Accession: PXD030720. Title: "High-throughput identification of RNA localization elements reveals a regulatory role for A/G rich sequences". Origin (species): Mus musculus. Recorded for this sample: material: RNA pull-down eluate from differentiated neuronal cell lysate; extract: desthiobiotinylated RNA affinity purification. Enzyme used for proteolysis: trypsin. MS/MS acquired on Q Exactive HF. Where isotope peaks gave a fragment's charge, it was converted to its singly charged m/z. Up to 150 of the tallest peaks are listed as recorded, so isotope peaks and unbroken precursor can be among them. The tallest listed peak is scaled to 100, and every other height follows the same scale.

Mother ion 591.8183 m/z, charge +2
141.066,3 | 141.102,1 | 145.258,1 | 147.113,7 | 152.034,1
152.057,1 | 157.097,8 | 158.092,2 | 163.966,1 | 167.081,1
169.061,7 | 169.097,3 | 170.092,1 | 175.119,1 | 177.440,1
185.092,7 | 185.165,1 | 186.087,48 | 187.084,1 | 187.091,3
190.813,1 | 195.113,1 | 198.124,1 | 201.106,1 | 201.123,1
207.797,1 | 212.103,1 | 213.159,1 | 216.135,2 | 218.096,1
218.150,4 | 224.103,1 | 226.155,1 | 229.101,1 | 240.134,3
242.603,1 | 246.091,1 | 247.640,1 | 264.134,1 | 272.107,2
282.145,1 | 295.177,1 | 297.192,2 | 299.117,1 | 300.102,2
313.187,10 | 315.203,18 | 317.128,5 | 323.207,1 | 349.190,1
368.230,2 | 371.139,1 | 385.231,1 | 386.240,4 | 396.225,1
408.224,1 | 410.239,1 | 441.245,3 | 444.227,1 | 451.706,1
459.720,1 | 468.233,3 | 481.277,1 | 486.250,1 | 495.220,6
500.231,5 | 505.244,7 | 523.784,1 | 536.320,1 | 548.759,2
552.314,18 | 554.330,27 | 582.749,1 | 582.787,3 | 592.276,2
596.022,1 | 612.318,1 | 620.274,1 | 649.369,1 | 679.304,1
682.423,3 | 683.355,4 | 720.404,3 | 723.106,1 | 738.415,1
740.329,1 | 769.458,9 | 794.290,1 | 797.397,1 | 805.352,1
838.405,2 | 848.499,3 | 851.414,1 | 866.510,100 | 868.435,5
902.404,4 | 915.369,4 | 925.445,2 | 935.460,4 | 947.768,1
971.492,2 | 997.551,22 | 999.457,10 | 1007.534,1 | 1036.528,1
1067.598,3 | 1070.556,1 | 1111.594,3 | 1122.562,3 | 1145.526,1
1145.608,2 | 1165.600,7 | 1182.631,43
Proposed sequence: ANMPSKPAAPAK
Estimated probability: 99%
Other contenders: none found
Mass error: -0.5 ppm
Cleavages seen: 10 of 11
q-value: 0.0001
Order taken from the database: P7-A8
Ions assigned: 141.102 [PA-CO internal], 147.113 [y1], 157.097 [PS-CO internal], 158.092 [a2], 167.081 [PS-H2O internal], 169.061 [b2-NH3], 169.097 [PA internal], 185.092 [PS internal], 186.087 [b2], 187.091 [b2 13C], 198.124 [SK-H2O internal], 201.106 [MP-CO internal], 201.123 [y2-NH3], 216.135 [SK internal], 218.096 [NM-CO internal], 218.150 [y2], 226.155 [KP internal], 229.101 [MP internal], 240.134 [PAA internal], 246.091 [NM internal], 295.177 [PSK-H2O internal], 297.192 [y3-H2O], 299.117 [b3-H2O], 300.102 [b3-NH3], 313.187 [PSK internal], 315.203 [y3], 317.128 [b3], 368.230 [y4-H2O], 385.231 [y8^2+], 386.240 [y4], 408.224 [PAAPA internal], 410.239 [PSKP internal], 444.227 [MPSK internal], 481.277 [PSKPA internal], 552.314 [PSKPAA internal], 554.330 [y6], 682.423 [y7], 769.458 [y8], 797.397 [b8], 848.499 [y9-H2O], 851.414 [b9-NH3], 866.510 [y9], 868.435 [b9], 997.551 [y10], 1036.528 [b11], 1111.594 [y11], 1182.631 [p]